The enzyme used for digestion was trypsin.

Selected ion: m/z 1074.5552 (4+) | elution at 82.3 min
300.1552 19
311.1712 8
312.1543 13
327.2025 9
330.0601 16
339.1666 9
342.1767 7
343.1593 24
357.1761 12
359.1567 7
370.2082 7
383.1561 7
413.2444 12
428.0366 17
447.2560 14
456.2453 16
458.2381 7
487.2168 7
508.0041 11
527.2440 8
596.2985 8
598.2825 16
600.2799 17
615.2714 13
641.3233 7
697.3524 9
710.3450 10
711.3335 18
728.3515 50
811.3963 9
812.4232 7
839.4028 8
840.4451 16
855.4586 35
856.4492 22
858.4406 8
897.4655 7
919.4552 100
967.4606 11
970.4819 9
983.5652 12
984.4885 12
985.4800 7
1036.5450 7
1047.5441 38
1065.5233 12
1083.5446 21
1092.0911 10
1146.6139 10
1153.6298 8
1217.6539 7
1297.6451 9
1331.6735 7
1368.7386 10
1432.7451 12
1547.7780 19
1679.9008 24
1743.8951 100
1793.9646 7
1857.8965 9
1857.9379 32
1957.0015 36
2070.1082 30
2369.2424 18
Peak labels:
447.2560	y4+
919.4552	y8+
1047.5441	y9+
1146.6139	y10+
1217.6539	y11+
1432.7451	y13+
1547.7780	y14+
1743.8951	y16+
1857.9379	y17+
1957.0015	y18+
2070.1082	y19+
1092.0911	y20++
2369.2424	y22+
359.1567	b4+
487.2168	b5+
615.2714	b6+
728.3515	b7+
984.4885	b9+
1083.5446	b10+
1793.9646	b34++
855.4586	y8-CH4SO+
1679.9008	y16-CH4SO+
970.4819	y18-NH3++
710.3450	b7-H2O+
711.3335	b7-NH3+
839.4028	b8-NH3+
967.4606	b9-NH3+
1065.5233	b10-H2O+
300.1552	internal DAI
311.1712	internal VNP
312.1543	internal PVD
327.2025	internal IVN
342.1767	internal VQN
343.1593	internal GVDA
370.2082	internal QQL
527.2440	internal PVDTN
598.2825	internal PVDTNA
Leading candidate: GDVSQQLQQVQNFIGQGVDAIIVNPVDTNAVKPIM(+15.99)DQATK - confident, 99%
PTMs: oxidation on M35
Elemental formula: C185H304N52O63S